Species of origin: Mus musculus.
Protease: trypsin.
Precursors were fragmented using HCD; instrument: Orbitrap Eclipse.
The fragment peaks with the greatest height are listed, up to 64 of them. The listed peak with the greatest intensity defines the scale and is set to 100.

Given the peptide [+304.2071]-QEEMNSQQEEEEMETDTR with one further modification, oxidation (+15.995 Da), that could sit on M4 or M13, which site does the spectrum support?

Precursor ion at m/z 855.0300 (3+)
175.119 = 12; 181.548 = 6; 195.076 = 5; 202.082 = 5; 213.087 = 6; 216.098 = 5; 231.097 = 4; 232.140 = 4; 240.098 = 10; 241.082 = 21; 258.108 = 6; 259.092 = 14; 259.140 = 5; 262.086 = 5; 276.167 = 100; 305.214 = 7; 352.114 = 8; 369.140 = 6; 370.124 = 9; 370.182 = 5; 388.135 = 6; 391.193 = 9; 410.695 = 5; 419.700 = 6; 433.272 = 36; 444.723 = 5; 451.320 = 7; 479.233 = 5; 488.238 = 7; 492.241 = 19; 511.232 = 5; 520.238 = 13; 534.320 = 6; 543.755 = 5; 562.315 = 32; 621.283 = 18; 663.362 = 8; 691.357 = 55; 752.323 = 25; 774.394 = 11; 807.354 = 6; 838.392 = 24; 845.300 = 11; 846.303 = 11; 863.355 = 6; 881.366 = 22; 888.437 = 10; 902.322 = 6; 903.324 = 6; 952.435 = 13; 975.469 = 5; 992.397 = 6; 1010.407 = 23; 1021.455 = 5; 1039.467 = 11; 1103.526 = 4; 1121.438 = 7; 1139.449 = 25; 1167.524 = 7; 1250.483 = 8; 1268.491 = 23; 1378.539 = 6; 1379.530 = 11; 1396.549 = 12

The site of modification is M4; the peptide is [+304.2071]-QEEM[+15.9949]NSQQEEEEMETDTR. Checked against y6 at 752.323, b4 at 838.392 and y9 at 1139.449: M4 fits, no fit for M13.

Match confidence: 0.99
Fragment assignments: y1 at 175.119, y2 at 276.167, y3 at 391.193, y4 at 492.241, y5 at 621.283, y6 at 752.323, y7 at 881.366, y8 at 1010.407, y9 at 1139.449, y10 at 1268.491, y11 at 1396.549, b1 at 433.272, b2 at 562.315, b3 at 691.357, b4 at 838.392, b5 at 952.435, b6 at 1039.467, b7 at 1167.524, y2-NH3 at 259.140, y8-H2O at 992.397, y9-H2O at 1121.438, y10-H2O at 1250.483, y11-H2O at 1378.539, y11-NH3 at 1379.530, b4-CH4SO at 774.394, b5-CH4SO at 888.437, b6-CH4SO at 975.469, b6-H2O at 1021.455, b7-CH4SO at 1103.526, a2 at 534.320, a3 at 663.362, internal-NS at 202.082, internal-ET-H2O at 213.087, internal-SQ at 216.098, internal-ET at 231.097, internal-QE-H2O at 240.098, internal-EE-H2O at 241.082, internal-QE at 258.108, internal-EE at 259.092, internal-M[+15.9949]N at 262.086, internal-EEE-H2O at 370.124, internal-EEE at 388.135, cleaved tag at 305.214